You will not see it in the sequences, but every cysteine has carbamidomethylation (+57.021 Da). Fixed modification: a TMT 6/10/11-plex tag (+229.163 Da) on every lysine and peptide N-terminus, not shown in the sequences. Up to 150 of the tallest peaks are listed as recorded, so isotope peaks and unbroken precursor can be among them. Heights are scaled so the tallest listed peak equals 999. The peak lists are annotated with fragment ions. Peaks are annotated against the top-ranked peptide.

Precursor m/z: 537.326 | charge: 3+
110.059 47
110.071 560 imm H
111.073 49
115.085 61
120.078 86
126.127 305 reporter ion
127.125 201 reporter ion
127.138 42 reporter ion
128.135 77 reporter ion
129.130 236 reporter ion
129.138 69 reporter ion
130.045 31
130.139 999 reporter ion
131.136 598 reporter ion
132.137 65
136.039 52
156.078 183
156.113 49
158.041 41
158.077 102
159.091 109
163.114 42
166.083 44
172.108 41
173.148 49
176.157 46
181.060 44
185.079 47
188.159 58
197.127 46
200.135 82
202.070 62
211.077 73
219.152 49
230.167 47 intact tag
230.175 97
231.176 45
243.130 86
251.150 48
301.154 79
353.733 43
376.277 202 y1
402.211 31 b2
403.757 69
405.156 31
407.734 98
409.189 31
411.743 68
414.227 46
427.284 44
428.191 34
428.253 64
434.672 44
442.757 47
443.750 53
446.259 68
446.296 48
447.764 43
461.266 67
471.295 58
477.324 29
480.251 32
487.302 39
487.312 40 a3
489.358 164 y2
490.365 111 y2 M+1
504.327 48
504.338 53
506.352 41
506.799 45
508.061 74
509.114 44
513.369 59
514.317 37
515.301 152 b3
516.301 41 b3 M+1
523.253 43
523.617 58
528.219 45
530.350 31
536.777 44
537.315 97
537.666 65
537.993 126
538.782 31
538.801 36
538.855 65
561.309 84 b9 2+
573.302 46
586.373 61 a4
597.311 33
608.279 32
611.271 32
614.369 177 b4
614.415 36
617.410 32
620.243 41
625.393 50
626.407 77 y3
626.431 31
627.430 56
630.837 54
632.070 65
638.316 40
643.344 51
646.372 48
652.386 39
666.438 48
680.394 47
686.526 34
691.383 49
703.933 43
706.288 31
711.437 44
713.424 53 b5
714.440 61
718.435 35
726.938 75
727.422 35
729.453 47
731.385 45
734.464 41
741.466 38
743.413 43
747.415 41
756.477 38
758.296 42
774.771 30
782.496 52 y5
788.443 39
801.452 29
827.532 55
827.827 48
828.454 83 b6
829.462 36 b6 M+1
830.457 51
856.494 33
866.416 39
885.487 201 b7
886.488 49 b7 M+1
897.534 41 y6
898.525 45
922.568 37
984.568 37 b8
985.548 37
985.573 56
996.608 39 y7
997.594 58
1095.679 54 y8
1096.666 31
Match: DGLVVN[Deamidated]GVHIK
Confidence in the match: 0.99
Also possible: -
Monoisotopic mass: 1608.9605 Da
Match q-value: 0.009

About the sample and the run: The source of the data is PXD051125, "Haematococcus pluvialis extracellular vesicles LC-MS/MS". Sample details: organism: Haematococcus pluvialis; material: extracellular vesicles from culture medium; treatment: high light (350 µmol/m2/s) and sodium acetate (45 mM) stress; extract: exosome protein extraction kit, tryptic peptides; method: TMT labelling, HPLC fractionation, LC-MS/MS. The protease here was trypsin.